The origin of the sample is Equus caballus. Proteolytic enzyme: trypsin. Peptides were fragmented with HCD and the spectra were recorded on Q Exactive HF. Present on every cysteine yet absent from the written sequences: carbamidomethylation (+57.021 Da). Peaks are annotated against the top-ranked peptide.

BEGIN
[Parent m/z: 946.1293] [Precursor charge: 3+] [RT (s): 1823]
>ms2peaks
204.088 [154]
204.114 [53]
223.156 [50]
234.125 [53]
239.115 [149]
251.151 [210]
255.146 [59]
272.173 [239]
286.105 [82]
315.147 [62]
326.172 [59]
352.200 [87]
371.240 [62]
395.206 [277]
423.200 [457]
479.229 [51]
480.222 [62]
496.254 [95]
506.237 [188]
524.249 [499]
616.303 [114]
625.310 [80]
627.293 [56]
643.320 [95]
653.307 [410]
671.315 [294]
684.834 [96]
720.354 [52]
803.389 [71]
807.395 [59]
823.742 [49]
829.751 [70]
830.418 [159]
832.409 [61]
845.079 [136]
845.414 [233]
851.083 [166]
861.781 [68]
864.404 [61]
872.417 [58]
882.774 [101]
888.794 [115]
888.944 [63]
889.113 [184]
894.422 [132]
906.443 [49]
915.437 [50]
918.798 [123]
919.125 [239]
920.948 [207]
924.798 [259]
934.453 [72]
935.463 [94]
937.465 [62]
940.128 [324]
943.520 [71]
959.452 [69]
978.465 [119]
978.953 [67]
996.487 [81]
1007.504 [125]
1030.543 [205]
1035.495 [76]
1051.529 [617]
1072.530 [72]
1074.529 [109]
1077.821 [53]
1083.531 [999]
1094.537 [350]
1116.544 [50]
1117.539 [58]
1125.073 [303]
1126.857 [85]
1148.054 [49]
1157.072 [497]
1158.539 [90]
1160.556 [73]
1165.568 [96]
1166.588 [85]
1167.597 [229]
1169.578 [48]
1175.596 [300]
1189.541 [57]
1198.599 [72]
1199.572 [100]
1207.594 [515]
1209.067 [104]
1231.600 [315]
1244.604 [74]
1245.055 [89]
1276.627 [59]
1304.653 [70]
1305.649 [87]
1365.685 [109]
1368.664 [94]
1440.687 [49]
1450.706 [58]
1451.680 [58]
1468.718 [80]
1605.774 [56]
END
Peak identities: y2+ (272.173); y3+ (371.240); y6+ (720.354); y7+ (807.395); y8+ (894.422); y9+ (1007.504); y10+ (1094.537); y11+ (1231.600); y11++ (616.303); y12+ (1368.664); y12++ (684.834); y16++ (864.404); y17++ (920.948); y18++ (978.465); y20++ (1083.531); y21++ (1157.072); y22++ (1207.594); y23+++ (851.083); b4+ (423.200); b5+ (524.249); b6+ (671.315); b9+ (996.487); b14+ (1468.718); b15+ (1605.774); b15++ (803.389); b17++ (915.437); y2-NH3+ (255.146); y8-CH4SO+ (830.418); y10-CH4SO+ (1030.543); y11-CH4SO+ (1167.597); y12-CH4SO+ (1304.653); y16-CH4SO++ (832.409); y17-CH4SO++ (888.944); y20-CH4SO++ (1051.529); y20-H2O++ (1074.529); y21-CH4SO++ (1125.073); y21-H2O++ (1148.054); y22-CH4SO++ (1175.596); b5-H2O+ (506.237); b6-H2O+ (653.307); b14-H2O+ (1450.706); b14-NH3+ (1451.680); b22-NH3++ (1189.541); a4+ (395.206); a5+ (496.254); a6+ (643.320); parent-CH4SO+++ (924.798); parent-H2O+++ (940.128); int. IH-CO (223.156); int. HT (239.115); int. IH (251.151); int. PLD (326.172); int. IHT (352.200); y12-CH4SO+ M+1 (1305.649)
Call: GDIHTFPLDLSNSAHHSLSSMM[Oxidation]AVPR
Posterior probability: 0.55
Also possible: GDIHTFPLDLSNSAHHSLSSM[Oxidation]MAVPR (0.45)
Too few site-determining ions to place the modification firmly.
Organism: Equus caballus